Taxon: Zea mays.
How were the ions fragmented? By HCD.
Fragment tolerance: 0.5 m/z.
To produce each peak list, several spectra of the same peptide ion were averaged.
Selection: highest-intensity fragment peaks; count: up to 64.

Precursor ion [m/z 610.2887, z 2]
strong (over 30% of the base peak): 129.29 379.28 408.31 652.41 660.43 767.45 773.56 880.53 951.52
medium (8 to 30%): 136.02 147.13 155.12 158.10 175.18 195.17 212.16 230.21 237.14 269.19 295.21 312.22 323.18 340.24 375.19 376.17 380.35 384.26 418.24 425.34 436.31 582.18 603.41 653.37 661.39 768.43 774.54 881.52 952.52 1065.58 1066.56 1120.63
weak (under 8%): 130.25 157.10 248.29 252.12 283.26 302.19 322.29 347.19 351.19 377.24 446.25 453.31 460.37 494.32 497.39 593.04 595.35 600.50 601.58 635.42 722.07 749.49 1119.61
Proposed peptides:
1. GPNALDGTDGFR 0.99
PTMs: none
Formula: C51H78N16O19
Matched intensity: 63%
Peak labels: 767.45 y7; 652.41 y6; 880.53 y8; 379.28 y3; 951.52 y9; 768.43 y7 iso1; 1065.58 y10; 340.24 b4; 375.19 y7-H2O^2; 881.52 y8 iso1; 312.22 a4; 384.26 y7^2; 653.37 y6 iso1; 175.18 y1; 425.34 a5; 155.12 b2; 269.19 b3; 952.52 y9 iso1; 323.18 b4-NH3; 380.35 y3 iso1; 436.31 b5-NH3; 1066.56 y10 iso1; 158.10 y1-NH3; 595.35 y5; 252.12 b3-NH3; 453.31 b5; 494.32 y4; 601.58 precursor-H2O^2; 749.49 y7-H2O; 157.10 y1-H2O; 635.42 y6-NH3